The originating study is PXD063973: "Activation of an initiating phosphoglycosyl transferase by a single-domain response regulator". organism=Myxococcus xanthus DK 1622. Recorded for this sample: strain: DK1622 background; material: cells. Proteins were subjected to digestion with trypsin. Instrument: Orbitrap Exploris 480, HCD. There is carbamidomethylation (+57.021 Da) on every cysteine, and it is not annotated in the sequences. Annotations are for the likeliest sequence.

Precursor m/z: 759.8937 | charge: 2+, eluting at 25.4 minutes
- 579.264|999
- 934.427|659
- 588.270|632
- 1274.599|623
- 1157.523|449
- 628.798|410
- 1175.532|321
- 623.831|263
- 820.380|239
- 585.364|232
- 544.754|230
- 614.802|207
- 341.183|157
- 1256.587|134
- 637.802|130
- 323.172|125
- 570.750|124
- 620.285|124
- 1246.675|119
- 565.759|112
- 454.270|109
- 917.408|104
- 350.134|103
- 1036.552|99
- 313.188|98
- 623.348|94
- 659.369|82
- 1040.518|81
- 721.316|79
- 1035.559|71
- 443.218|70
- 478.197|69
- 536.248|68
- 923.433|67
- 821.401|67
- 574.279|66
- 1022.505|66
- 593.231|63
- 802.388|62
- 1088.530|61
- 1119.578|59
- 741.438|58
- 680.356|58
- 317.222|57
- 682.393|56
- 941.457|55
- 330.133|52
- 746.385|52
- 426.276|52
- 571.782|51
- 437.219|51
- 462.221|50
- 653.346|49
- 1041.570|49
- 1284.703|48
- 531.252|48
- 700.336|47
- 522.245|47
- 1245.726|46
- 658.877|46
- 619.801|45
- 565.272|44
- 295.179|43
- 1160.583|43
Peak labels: 341.183 PGSV internal, 350.134 b3, 454.270 PGSVI internal, 478.197 b4, 536.248 b10-NH3++, 544.754 b10++, 579.264 b11-H2O++, 585.364 y6, 588.270 b11++, 593.231 b5, 628.798 b12-H2O++, 637.802 b12++, 721.316 b6, 802.388 b7-H2O, 820.380 b7, 917.408 b8-NH3, 934.427 b8, 1157.523 b11-H2O, 1175.532 b11, 1256.587 b12-H2O, 1274.599 b12, 1284.703 y12
Top candidate: YADQDKVNPGSVIL (confidence 99%)
Modified residues: none; Molecular formula: C67H107N17O23; Calculated monoisotopic mass: 1517.7726 Da; Backbone bonds with an ion: 10 of 13; Protein match: Isocitrate dehydrogenase [NADP] (icd, Q1D6J3); Protein positions: 356-369; Species: Myxococcus xanthus; Precursor neutral mass: 1517.773 Da; Cleavage: one end was not made by the enzyme